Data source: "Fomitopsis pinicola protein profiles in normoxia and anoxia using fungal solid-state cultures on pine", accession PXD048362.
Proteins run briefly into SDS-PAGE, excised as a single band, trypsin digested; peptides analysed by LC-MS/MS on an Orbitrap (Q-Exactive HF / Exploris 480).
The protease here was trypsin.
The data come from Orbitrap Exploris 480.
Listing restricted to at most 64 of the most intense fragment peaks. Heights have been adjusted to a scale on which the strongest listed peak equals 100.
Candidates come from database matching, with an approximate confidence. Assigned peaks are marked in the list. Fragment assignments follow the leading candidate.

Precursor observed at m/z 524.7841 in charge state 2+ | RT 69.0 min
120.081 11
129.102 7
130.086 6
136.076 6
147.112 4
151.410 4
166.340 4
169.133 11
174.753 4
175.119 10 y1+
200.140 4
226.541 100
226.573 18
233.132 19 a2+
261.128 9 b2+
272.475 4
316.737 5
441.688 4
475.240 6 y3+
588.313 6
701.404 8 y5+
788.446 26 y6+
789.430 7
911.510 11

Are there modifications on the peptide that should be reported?
Yes - oxidation on M1.

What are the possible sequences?
M(ox)LSLINWR
How sure: secure

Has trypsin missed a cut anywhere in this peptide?
None present.

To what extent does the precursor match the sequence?
The m/z calculates to 524.7840, so the error is +0.1 ppm.

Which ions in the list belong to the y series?
y1, y3, y5 and y6.

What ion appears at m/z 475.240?
The ion y3+ gives the peak at m/z 475.240; it corresponds to the last 3 residues (NWR), charge 1+.